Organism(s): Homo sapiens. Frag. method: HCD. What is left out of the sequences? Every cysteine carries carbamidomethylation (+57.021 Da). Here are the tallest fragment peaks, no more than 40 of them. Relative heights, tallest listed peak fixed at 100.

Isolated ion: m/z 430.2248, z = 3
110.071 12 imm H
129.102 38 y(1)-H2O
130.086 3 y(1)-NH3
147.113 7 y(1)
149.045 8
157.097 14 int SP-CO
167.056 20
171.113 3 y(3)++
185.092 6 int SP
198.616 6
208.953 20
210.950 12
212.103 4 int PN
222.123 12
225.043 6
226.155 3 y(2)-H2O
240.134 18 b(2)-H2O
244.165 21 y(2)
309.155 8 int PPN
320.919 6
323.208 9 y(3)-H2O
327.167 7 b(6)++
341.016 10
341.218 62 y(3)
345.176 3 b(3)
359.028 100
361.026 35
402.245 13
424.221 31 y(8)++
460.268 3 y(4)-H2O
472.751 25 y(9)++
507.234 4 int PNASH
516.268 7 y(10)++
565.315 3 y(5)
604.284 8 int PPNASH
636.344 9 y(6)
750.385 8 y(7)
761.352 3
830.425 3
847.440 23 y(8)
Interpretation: EKSPPNASHPPK, probability 0.99
Share of listed intensity explained: 57% | Source protein: CapZ-interacting protein (RCSD1, Q6JBY9) | Location: 66-77 | Species: Homo sapiens | Neutral mass: 1287.653 Da